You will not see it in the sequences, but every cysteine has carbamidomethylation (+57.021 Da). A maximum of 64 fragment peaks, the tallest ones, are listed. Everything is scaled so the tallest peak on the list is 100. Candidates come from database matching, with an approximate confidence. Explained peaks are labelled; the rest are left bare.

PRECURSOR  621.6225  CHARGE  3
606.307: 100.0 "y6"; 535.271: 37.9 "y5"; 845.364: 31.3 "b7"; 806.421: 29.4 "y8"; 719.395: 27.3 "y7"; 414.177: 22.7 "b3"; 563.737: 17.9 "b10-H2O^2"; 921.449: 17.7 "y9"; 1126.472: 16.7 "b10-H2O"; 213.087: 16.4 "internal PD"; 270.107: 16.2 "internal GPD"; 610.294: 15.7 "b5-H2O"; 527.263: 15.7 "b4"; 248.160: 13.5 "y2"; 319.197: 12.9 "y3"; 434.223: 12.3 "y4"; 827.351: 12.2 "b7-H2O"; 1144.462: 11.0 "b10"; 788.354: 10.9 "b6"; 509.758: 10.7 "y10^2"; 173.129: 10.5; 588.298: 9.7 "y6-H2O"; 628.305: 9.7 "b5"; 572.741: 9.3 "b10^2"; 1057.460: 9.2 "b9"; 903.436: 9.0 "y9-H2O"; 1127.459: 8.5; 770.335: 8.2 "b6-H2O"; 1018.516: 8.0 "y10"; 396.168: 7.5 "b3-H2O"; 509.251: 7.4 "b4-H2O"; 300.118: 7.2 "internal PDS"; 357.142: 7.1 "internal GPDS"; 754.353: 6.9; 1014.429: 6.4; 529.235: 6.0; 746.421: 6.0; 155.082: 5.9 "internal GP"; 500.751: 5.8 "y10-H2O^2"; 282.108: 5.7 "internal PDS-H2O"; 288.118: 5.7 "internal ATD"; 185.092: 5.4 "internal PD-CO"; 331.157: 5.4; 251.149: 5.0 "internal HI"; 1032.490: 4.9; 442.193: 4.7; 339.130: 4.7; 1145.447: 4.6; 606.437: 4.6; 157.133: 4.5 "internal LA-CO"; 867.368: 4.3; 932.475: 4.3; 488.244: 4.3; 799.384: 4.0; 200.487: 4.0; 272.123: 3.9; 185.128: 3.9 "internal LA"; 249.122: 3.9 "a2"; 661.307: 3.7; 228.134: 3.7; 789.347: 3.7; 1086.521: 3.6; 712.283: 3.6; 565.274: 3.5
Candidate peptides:
1. EFHITCGPDSLATDATK | confident, 99%
Modifications: only the fixed ones | Mass error: -3.2 ppm | Intensity explained: 83% | Backbone bonds with an ion: 13 of 16 | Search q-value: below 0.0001 | Neutral mass: 1861.846 Da | Order not fixed by the main ion series: E1-H3, T16-K17

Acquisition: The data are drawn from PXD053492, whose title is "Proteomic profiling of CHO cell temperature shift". Sample organism: Cricetulus griseus. Sample conditions: strain: CHO-K1 (monoclonal antibody producing); material: cells; medium: SFM-II; treatment: temperature shift to 31 °C. The peptides come from proteins digested with trypsin. Spectra were recorded on Orbitrap Eclipse using HCD fragmentation.